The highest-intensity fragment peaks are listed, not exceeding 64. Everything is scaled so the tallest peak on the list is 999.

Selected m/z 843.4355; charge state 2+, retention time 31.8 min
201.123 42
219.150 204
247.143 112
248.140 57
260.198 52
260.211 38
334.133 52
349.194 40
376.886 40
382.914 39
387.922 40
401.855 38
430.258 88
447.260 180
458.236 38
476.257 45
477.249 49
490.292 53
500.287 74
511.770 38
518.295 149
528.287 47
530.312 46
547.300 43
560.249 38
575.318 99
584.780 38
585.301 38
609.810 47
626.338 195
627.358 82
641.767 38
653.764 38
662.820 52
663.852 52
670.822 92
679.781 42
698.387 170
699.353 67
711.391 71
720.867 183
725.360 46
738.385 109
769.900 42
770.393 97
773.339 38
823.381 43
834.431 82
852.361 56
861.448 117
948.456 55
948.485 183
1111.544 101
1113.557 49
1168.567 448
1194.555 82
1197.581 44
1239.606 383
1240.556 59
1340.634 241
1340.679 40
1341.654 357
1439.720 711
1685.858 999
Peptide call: FVVTAGYSYAHTEIK
Posterior probability: 0.99
Alternatives: none
Mods: none
Formula: C79H116N18O23
Error: +6.2 ppm
Bonds covered: 13 of 14
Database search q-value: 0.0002
Observed mass: 1684.856 Da
Order taken from the database: T12-E13
Ion assignments: int VT 201.123, a2+ 219.150, b2+ 247.143, y2+ 260.198, b4+ 447.260, y4+ 490.292, b5-H2O+ 500.287, b5+ 518.295, b6+ 575.318, y10++ 584.780, y5+ 627.358, y12++ 670.822, y6+ 698.387, b7+ 738.385, y14++ 769.900, b14++ 770.393, precursor-H2O++ 834.431, y7+ 861.448, y8+ 948.485, y9+ 1111.544, y10+ 1168.567, y11+ 1239.606, y12+ 1340.634, y13+ 1439.720, precursor+ 1685.858

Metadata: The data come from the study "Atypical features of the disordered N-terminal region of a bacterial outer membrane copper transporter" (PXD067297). The sample analysed here came from Caulobacter vibrioides NA1000. Caulobacter vibrioides strains with mutated or truncated PcoB (outer membrane copper transporter) and PcoA were compared by proteomics of periplasmic/outer membrane fractions. The study asks how the PcoB N-terminal domain affects PcoA and PcoB abundance and stability. Recorded for this sample: strain: NA1000; medium: PYE. Protease for the digest: trypsin. Measurements were performed with timsTOF Pro as the instrument.